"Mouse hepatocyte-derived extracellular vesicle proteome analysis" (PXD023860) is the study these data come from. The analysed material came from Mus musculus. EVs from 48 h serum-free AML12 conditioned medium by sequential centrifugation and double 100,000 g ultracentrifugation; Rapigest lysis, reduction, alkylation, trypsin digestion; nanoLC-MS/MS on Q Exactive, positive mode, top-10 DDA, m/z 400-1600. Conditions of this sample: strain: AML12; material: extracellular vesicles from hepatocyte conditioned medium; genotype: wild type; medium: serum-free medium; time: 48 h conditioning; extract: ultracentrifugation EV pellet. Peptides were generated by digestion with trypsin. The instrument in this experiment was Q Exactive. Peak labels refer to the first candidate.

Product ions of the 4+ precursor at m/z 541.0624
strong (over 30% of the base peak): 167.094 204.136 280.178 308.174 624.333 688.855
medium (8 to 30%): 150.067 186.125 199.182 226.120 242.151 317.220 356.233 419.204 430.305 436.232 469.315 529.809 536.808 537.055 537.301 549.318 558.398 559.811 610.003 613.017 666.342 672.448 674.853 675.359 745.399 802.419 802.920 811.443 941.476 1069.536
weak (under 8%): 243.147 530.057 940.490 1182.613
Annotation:
mz,ion
204.14,y2
317.22,y3
430.31,y4
558.40,y5
672.45,y6
308.17,b2
436.23,b3
549.32,b4
559.81,b9++
624.33,b10++
688.86,b11++
745.40,b12++
802.42,b13++
186.13,y2-H2O
419.20,b3-NH3
167.09,a1
280.18,a2
536.81,p-NH3++++
242.15,internal LQ
243.15,internal NK
356.23,internal LNK
469.32,internal LNKL
537.06,p-NH3++++ M+1
802.92,b13++ M+1
Possible identities:
#1 (+57.02)-HLQLAIRNDEELNKLLGK [0.35]
#2 H(+57.02)LQLAIRNDEELNKLLGK [0.35]
These differ only in where the modification sits.